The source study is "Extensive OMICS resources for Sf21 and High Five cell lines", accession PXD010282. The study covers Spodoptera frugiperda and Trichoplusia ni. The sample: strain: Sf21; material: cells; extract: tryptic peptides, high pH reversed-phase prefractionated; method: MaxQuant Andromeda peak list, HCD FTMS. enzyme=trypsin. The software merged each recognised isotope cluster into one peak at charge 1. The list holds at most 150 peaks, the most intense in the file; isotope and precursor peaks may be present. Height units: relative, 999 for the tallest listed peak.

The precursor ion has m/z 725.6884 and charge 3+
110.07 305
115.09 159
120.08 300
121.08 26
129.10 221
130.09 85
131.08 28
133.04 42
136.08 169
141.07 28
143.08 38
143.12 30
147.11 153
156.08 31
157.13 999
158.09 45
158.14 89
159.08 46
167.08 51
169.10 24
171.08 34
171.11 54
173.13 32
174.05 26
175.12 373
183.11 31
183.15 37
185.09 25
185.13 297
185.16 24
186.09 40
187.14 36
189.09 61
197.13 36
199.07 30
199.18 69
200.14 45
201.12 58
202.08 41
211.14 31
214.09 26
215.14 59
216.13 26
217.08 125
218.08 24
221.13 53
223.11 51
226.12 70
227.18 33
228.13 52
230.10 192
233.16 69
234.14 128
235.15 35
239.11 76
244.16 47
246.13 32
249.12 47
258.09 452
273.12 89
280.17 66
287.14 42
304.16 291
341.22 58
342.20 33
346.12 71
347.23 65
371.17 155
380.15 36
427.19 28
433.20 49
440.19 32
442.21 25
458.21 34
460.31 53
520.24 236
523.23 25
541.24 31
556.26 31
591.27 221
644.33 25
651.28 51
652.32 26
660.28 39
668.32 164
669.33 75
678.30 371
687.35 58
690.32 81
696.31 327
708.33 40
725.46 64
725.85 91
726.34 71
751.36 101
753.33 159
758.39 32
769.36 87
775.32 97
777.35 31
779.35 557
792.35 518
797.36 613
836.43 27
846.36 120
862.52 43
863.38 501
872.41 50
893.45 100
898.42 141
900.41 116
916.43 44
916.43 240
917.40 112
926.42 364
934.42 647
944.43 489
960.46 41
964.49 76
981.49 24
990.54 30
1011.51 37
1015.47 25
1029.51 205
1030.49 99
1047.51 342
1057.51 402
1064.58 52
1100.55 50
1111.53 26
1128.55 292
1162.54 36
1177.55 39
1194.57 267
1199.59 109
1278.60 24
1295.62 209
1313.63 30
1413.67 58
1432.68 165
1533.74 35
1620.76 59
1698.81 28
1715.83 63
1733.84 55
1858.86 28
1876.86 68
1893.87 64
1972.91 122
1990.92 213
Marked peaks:
m/z 175.12: y1
m/z 304.16: y2
m/z 433.20: y3
m/z 520.24: y4
m/z 591.27: y5
m/z 678.30: y6
m/z 792.35: y7
m/z 863.38: y8
m/z 934.42: y9
m/z 1047.51: y10
m/z 1194.57: y11
m/z 1295.62: y12
m/z 1432.68: y13
m/z 1533.74: y14
m/z 1620.76: y15
m/z 1733.84: y16
m/z 1893.87: y17
m/z 1990.92: y18
m/z 185.13: b2
m/z 442.21: b4
m/z 981.49: b9
m/z 1128.55: b10
m/z 158.09: y1-NH3
m/z 287.14: y2-NH3
m/z 775.32: y7-NH3
m/z 846.36: y8-NH3
m/z 917.40: y9-NH3
m/z 1030.49: y10-NH3
m/z 1177.55: y11-NH3
m/z 1278.60: y12-NH3
m/z 708.33: y13-NH3(2+)
m/z 1715.83: y16-H2O
m/z 1876.86: y17-NH3
m/z 1972.91: y18-H2O
m/z 157.13: a2
m/z 1100.55: a10
m/z 115.09: internal AA-CO
m/z 131.08: internal SA-CO
m/z 141.07: internal SA-H2O
m/z 143.08: internal AA
m/z 159.08: internal SA
m/z 171.08: internal ST-H2O
m/z 173.13: internal LS-CO
m/z 183.11: internal LS-H2O
m/z 183.15: internal LP-CO
m/z 186.09: internal AN
m/z 189.09: internal ST
m/z 199.07: internal SE-H2O
m/z 201.12: internal LS
m/z 202.08: internal NS
m/z 211.14: internal LP
m/z 217.08: internal SE
m/z 221.13: internal TF-CO
m/z 230.10: internal PC[+57.0215]-CO
m/z 239.11: internal TH
m/z 249.12: internal TF
m/z 258.09: internal PC[+57.0215]
m/z 273.12: internal ANS
m/z 346.12: internal SEE
m/z 371.17: internal LPC[+57.0215]
m/z 427.19: internal STHT
m/z 458.21: internal PC[+57.0215]LS
m/z 696.31: internal PC[+57.0215]LSTH
m/z 110.07: imm. H
m/z 120.08: imm. F
m/z 133.04: imm. C(cam)
m/z 121.08: imm. F 13C
m/z 158.14: a2 13C
m/z 218.08: internal SE 13C
Candidate: ALPC[+57.0215]LSTHTFLAANSASEER
Match confidence: near certain
Theoretical neutral mass: 2174.0426 Da | Explained intensity: 59% | Backbone bonds with an ion: 18 of 19 | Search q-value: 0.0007 | Residues whose order the peaks leave open: A1-L2